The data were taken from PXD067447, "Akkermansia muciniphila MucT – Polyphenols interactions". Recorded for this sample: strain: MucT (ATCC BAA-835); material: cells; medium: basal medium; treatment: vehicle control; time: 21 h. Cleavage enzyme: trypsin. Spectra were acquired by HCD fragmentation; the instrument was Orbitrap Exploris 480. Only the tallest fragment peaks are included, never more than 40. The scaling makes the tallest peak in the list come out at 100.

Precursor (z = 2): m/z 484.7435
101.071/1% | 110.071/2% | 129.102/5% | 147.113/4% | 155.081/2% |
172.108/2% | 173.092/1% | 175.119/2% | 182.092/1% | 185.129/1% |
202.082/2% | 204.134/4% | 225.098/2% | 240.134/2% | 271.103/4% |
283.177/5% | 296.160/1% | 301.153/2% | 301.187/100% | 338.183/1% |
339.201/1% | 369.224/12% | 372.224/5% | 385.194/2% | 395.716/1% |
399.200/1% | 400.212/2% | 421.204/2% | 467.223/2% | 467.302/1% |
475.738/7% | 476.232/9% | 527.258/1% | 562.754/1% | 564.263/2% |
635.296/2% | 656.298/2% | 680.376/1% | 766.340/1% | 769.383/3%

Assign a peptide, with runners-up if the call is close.
- QALEQKHD (secure, 99%)

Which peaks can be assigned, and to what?
101.07 [a1], 110.07 [imm H], 172.11 [a2], 182.09 [b2-H2O], 271.10 [y2], 296.16 [b3-NH3], 385.19 [y6++], 399.20 [y3], 475.74 [p-H2O++], 476.23 [p-NH3++], 527.26 [y4], 656.30 [y5], 680.38 [b6-H2O], 769.38 [y6]

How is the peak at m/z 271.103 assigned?
The ion y2 accounts for m/z 271.103: the last 2 residues (HD), charge 1+.

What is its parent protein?
Shikimate dehydrogenase (NADP(+)) (aroE, B2UNR8), residues 303 to 310.

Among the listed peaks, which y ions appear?
y2, y3, y4, y5 and y6.